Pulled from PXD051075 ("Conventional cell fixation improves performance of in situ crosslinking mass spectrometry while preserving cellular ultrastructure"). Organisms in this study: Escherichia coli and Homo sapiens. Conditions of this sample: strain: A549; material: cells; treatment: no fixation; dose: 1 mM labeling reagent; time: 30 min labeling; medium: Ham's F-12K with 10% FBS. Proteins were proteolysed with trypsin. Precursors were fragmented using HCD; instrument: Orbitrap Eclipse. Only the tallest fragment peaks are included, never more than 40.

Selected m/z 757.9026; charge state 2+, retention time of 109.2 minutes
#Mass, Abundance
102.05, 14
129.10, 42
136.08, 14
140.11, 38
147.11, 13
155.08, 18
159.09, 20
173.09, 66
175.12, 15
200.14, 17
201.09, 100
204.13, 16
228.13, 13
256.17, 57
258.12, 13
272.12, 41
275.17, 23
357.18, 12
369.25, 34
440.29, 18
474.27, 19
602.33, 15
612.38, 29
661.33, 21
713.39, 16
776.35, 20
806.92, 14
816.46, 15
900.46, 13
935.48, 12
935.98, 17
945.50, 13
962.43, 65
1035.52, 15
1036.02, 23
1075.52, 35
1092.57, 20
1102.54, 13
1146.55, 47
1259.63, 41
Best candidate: AK[Propionyl]LAIWDTAGQER
Conf.: 90%
Mods: propionylation on K2
Chemical formula: C67H107N19O21
Calculated mass: 1513.7889 Da
Precursor error: +1.2 ppm
Explained intensity: 37%
Protein match: Ras-related protein Rab-18 (RAB18, Q9NP72)
Location: 57-69
Taxon: Homo sapiens
Measured neutral mass: 1513.791 Da
What each peak is: 102.05 is E immonium; 159.09 is W immonium; 175.12 is y_1; 256.17 is b_2; 369.25 is b_3; 440.29 is b_4; 661.33 is y_6; 776.35 is y_7; 962.43 is y_8; 1075.52 is y_9; 1146.55 is y_10; 1259.63 is y_11